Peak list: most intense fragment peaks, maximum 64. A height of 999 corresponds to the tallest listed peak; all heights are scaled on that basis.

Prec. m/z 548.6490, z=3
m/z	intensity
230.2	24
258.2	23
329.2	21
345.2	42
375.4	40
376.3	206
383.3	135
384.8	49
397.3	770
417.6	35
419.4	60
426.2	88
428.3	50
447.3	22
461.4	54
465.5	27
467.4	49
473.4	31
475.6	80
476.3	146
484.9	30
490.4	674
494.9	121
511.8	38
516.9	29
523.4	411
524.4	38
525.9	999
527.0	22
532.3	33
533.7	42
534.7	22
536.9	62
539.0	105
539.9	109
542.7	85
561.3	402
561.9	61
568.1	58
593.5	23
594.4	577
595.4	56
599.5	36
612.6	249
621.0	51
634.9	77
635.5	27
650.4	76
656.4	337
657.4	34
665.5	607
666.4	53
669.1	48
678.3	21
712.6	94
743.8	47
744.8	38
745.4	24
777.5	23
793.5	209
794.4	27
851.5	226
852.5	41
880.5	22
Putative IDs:
  (tmt)-DTPLHWAAFK(tmt) (prob. 99%)
Elemental formula: C73[13C]8H120N16[15N]2O18; Theoretical neutral mass: 1642.9237 Da; Explained intensity: 74%; Neutral mass: 1642.925 Da
What each peak is:
230.2	24	n/a
258.2	23	n/a
329.2	21	n/a
345.2	42	b1
375.4	40	n/a
376.3	206	y1
383.3	135	n/a
384.8	49	n/a
397.3	770	b5^2
417.6	35	n/a
419.4	60	n/a
426.2	88	y5^2
428.3	50	n/a
447.3	22	n/a
461.4	54	n/a
465.5	27	n/a
467.4	49	n/a
473.4	31	n/a
475.6	80	n/a
476.3	146	n/a
484.9	30	n/a
490.4	674	b6^2
494.9	121	y6^2
511.8	38	n/a
516.9	29	n/a
523.4	411	y2
524.4	38	y2 isotope
525.9	999	b7^2
527.0	22	n/a
532.3	33	n/a
533.7	42	n/a
534.7	22	n/a
536.9	62	n/a
539.0	105	n/a
539.9	109	n/a
542.7	85	p-18^3
561.3	402	b8^2
561.9	61	n/a
568.1	58	n/a
593.5	23	n/a
594.4	577	y3
595.4	56	y3 isotope
599.5	36	n/a
612.6	249	n/a
621.0	51	n/a
634.9	77	b9^2
635.5	27	n/a
650.4	76	y9^2
656.4	337	b4
657.4	34	b4 isotope
665.5	607	y4
666.4	53	y4 isotope
669.1	48	n/a
678.3	21	n/a
712.6	94	n/a
743.8	47	n/a
744.8	38	n/a
745.4	24	n/a
777.5	23	n/a
793.5	209	b5
794.4	27	b5 isotope
851.5	226	y5
852.5	41	y5 isotope
880.5	22	n/a

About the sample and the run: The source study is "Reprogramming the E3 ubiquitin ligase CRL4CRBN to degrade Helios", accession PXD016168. The origin of the sample is Homo sapiens. Conditions of this sample: run type: fraction series; strain: Jurkat; material: cells; health: T-cell acute lymphoblastic leukemia cell line; time: 4 hours; tmt channels: vehicle (DMSO) x3, ALV1 1 µM, ALV2 1 µM; fraction: 8. Proteins were cut into peptides with trypsin. Spectra were acquired by CID fragmentation; the instrument was Orbitrap Fusion Lumos. Fragment masses are of low resolution, good to about 0.5 m/z.